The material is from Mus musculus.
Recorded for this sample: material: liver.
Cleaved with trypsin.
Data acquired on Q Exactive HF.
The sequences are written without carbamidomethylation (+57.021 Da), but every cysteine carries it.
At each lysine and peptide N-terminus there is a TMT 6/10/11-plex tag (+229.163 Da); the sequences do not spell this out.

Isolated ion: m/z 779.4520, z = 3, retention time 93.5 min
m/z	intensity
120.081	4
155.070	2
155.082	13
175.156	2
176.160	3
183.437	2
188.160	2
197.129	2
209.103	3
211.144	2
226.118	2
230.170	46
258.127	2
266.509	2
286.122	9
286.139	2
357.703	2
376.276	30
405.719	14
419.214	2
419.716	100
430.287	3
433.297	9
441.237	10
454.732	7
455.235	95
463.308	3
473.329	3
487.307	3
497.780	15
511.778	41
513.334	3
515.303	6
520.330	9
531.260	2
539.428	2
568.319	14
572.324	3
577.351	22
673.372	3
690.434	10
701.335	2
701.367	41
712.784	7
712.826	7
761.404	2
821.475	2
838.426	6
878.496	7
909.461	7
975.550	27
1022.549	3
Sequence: VGEGEHAILLLPGMLGSGK
P(correct): 0.99
Not ruled out: none close
Formula: C99[13C]8H180N24[15N]2O29S
Explained intensity: 83%
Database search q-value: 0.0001
Source protein: Serine hydrolase BPHL (Bphl, Q8R164)
Protein positions: 56-74
Observed mass: 2335.334 Da
Interpreted peaks: 376.276 is y1+ | 433.297 is y2+ | 520.330 is y3+ | 577.351 is y4+ | 690.434 is y5+ | 821.475 is y6+ | 878.496 is y7+ | 975.550 is y8+ | 515.303 is b3+ | 572.324 is b4+ | 701.367 is b5+ | 838.426 is b6+ | 419.716 is b6++ | 909.461 is b7+ | 455.235 is b7++ | 1022.549 is b8+ | 511.778 is b8++ | 568.319 is b9++ | 487.307 is a3+ | 673.372 is a5+ | 155.082 is internal PG | 209.103 is internal HA | 211.144 is internal LP | 286.122 is internal PGM | 230.170 is whole tag